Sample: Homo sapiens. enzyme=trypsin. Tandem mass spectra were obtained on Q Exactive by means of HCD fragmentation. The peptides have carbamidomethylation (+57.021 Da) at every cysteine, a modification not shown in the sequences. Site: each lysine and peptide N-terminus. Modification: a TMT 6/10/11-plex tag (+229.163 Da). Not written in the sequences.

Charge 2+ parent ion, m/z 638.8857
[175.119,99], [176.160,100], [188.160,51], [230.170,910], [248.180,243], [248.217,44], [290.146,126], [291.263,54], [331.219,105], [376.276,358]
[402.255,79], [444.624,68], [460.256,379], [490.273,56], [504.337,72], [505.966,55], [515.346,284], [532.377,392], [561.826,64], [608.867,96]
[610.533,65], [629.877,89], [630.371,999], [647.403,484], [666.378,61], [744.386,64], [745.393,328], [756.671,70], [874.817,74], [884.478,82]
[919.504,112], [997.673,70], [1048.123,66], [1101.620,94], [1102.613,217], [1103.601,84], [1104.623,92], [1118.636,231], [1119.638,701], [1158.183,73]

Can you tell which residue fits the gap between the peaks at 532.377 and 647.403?
The interval measures 115.026 and matches aspartate (D), residue mass 115.027.

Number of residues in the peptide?
Its length is 7 residues.

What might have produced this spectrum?
1) TALDDRK: near certain, 98%

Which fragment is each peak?
630.371: b4, 230.170: intact tag, 647.403: y3, 532.377: y2, 376.276: y1, 745.393: b5, 331.219: b1, 629.877: prec-H2O²⁺, 402.255: b2

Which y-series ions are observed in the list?
y1, y2 and y3.

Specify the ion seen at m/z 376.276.
The ion observed at m/z 376.276 is y1. It represents the last residue (K), charge 1+.